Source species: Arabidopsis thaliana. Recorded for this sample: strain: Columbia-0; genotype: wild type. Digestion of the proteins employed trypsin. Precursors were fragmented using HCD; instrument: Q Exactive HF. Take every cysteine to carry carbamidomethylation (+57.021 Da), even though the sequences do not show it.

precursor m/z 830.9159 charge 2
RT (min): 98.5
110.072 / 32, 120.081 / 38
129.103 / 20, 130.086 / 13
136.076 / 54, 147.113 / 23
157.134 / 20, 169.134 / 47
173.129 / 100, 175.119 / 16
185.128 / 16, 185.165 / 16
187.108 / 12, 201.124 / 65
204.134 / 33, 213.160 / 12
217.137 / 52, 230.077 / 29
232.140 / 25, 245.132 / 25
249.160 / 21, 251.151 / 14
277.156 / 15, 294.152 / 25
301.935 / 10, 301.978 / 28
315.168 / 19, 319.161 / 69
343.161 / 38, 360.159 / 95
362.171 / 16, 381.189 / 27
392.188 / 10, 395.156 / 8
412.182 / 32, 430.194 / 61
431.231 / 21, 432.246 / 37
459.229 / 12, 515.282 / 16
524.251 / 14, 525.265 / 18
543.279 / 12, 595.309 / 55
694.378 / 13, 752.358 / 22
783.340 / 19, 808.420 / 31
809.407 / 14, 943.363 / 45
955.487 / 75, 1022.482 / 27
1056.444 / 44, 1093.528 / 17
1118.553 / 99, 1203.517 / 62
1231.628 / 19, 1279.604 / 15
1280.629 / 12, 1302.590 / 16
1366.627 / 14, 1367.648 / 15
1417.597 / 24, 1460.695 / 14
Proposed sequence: SLNDLYFNVYIN[Deamidated]GK
Certainty: almost certain
Molecular formula: C77H113N17O24 | Monoisotopic mass: 1659.8144 Da | Error: +1.7 ppm | Bonds covered: 12 of 13 | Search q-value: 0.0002 | Neutral mass: 1659.817 Da
Labelled peaks:
173.13 → a(2)
1118.55 → y(9)
955.49 → y(8)
319.16 → y(3)
201.12 → b(2)
430.19 → b(4)
595.31 → y(5)
136.08 → imm Y
343.16 → LND internal
120.08 → imm F
432.25 → y(4)
204.13 → y(2)
412.18 → b(4)-H2O
808.42 → y(7)
230.08 → ND internal
147.11 → y(1)
249.16 → LY-CO internal
129.10 → y(1)-H2O
315.17 → b(3)
1231.63 → y(10)
525.27 → b(5)-H2O
515.28 → a(5)
277.16 → LY internal
1460.70 → y(12)
524.25 → YFNV internal
130.09 → y(1)-NH3
694.38 → y(6)
187.11 → y(2)-NH3
543.28 → b(5)